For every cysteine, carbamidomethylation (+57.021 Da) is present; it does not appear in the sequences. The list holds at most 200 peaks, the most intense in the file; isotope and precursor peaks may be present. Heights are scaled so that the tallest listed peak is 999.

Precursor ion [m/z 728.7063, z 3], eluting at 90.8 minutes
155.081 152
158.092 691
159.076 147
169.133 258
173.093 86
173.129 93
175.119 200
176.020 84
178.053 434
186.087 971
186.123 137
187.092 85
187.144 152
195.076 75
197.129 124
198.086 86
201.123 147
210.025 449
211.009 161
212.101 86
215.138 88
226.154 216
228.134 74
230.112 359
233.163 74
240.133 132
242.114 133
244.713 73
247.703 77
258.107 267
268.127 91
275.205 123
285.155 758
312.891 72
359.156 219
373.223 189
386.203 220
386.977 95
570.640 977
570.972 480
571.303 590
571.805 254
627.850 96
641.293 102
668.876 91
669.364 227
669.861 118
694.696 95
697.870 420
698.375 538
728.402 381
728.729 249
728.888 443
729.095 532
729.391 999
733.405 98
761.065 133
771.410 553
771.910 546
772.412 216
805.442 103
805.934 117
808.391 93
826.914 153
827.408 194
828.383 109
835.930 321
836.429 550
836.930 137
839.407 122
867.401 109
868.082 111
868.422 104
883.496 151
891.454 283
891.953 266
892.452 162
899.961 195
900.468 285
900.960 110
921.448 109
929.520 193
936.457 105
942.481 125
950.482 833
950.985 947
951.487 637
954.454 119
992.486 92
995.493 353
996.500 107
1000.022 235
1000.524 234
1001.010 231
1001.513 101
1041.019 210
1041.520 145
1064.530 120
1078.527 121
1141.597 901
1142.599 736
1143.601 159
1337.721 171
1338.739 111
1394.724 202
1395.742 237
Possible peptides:
* NAVTQEFGPVPDTARYYKK (very strong)
Formula: C99H150N26O30
Calculated monoisotopic mass: 2183.1011 Da
Precursor error: -1.9 ppm
Cleavages seen: 10 of 18
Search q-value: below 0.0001
Observed mass: 2183.097 Da
Stretches of unproven order: N1-A2, P9-V10, P11-D12, T13-Y17
Interpreted peaks:
155.08,int. GP
158.09,a2
169.13,int. PV-CO
173.09,int. TA
173.13,int. VT-CO
186.09,b2
187.09,b2 13C
197.13,int. PV
201.12,int. VT
212.10,int. TQ-H2O
230.11,int. TQ
258.11,int. QE
268.13,b3-NH3
275.21,y2
285.16,b3
359.16,int. TQE
386.20,b4
571.30,y9^2+
571.81,y9^2+ 13C
669.36,y11^2+
669.86,y11^2+ 13C
697.87,y12^2+
698.38,y12^2+ 13C
771.41,y13^2+
771.91,y13^2+ 13C
772.41,y13^2+ 13C2
827.41,y14-NH3^2+
835.93,y14^2+
836.43,y14^2+ 13C
836.93,y14^2+ 13C2
891.45,y15-NH3^2+
891.95,y15-NH3^2+ 13C
892.45,y15-NH3^2+ 13C2
899.96,y15^2+
900.47,y15^2+ 13C
929.52,y7
950.48,y16^2+
950.99,y16^2+ 13C
951.49,y16^2+ 13C2
1000.02,y17^2+
1000.52,y17^2+ 13C
1141.60,y9
1142.60,y9 13C
1143.60,y9 13C2
1337.72,y11

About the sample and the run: Organisms in this study: Homo sapiens and Mus musculus. The sample was digested using trypsin. Which instrument? Q Exactive.